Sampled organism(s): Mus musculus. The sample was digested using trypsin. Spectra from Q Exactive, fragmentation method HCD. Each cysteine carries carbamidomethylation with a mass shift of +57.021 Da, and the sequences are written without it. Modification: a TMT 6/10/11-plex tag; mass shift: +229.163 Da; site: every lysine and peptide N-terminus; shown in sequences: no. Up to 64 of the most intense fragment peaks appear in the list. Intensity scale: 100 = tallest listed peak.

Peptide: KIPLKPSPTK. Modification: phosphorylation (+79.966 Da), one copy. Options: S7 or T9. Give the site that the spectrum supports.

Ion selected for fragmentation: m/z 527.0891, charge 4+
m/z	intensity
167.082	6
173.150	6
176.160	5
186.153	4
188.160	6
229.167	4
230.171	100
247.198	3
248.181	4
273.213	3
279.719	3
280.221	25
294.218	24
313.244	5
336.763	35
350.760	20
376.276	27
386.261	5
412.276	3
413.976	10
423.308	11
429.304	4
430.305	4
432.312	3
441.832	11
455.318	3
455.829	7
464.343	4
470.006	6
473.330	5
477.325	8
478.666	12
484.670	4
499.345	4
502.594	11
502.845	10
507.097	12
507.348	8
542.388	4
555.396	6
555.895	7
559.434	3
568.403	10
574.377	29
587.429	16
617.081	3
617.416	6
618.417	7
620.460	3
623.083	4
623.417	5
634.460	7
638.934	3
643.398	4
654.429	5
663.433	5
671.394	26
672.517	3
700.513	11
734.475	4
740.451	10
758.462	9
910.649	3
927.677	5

The site of modification is S7; the peptide is KIPLKPS[Phospho]PTK. With the modification on S7 there is a fit to y2 at 477.325 and y3 at 574.377; with it on T9 there is not.

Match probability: 99%
Peaks accounted for:
| m/z | ion |
|---|---|
| 230.171 | whole tag |
| 294.218 | b1++ |
| 350.760 | b2++ |
| 376.276 | y1 |
| 423.308 | b5+++ |
| 455.829 | b4++ |
| 477.325 | y2 |
| 502.594 | prec-H3PO4++++ |
| 502.845 | prec-H3PO4++++ isotope |
| 559.434 | a1 |
| 568.403 | int PLK |
| 574.377 | y3 |
| 587.429 | b1 |
| 634.460 | b5++ |
| 643.398 | y4-H3PO4 |
| 654.429 | y8-H3PO4++ |
| 672.517 | a2 |
| 700.513 | b2 |
| 740.451 | y5-H3PO4 |
| 910.649 | b4 |